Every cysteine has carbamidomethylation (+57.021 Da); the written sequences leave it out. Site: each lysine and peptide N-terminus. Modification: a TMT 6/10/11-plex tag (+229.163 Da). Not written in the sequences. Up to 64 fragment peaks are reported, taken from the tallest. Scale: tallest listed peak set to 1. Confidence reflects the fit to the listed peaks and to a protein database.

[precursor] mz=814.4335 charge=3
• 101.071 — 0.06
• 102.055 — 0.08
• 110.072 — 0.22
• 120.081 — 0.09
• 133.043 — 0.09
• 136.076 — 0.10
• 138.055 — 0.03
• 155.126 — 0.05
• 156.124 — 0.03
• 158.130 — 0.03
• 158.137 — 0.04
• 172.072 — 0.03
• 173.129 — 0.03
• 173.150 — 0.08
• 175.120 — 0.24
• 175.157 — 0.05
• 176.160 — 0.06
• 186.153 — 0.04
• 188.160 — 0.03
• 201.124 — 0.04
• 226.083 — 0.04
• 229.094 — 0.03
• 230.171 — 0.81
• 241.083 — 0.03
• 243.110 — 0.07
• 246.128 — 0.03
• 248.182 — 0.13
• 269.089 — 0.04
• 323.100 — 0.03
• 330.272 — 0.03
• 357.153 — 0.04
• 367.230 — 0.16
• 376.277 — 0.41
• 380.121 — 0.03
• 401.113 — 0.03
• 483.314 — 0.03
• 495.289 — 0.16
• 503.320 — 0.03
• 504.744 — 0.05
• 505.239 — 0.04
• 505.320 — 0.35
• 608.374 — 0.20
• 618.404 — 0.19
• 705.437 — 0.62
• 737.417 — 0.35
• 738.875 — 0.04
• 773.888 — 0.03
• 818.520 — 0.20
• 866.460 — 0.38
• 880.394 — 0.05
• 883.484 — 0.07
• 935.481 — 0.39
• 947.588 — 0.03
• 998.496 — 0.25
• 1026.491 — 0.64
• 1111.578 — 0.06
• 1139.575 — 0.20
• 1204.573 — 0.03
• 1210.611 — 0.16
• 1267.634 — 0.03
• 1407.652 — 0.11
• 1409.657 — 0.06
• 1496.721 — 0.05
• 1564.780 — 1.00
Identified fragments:
m/z 376.277: y1
m/z 505.320: y2
m/z 618.404: y3
m/z 705.437: y4
m/z 818.520: y5
m/z 367.230: b1
m/z 495.289: b2
m/z 608.374: b3
m/z 737.417: b4
m/z 866.460: b5
m/z 1026.491: b6
m/z 1139.575: b7
m/z 1210.611: b8
m/z 1267.634: b9
m/z 504.744: b6-H2O++
m/z 505.239: b6-NH3++
m/z 998.496: a6
m/z 1111.578: a7
m/z 172.072: int(GN)
m/z 173.129: int(LS-CO)
m/z 201.124: int(LS)
m/z 229.094: int(NN)
m/z 243.110: int(NQ)
m/z 357.153: int(NNQ)
m/z 101.071: imm(Q)
m/z 102.055: imm(E)
m/z 110.072: imm(H)
m/z 133.043: imm(C(cam))
m/z 230.171: tag ion
Matches: {"HQLEECLAGNNQLSLEK": "99%"}
Modified residues: only the fixed ones
Chemical formula: C98[13C]8H175N27[15N]2O34S
Mass error: +0.0 ppm
Matched intensity: 65%
Bonds covered: 14 of 16
Species: Homo sapiens
Observed mass: 2440.279 Da
Order not shown by the fragments: N10-Q12

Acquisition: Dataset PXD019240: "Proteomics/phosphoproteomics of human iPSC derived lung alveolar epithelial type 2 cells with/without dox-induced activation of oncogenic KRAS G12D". The sample was prepared from Homo sapiens. Experimental condition: strain: iPSC line with NKX2-1 GFP and SFTPC tdTomato reporters; material: iPSC-derived alveolar epithelial type 2 cells; genotype: doxycycline-inducible KRAS G12D in AAVS1; extract: whole proteome; tmt mix: doxycycline vs vehicle. Protein cleavage by trypsin. Mass spectrometer: Q Exactive HF-X. Multiply charged fragments may be listed at their singly charged m/z, since the data were charge-deconvoluted.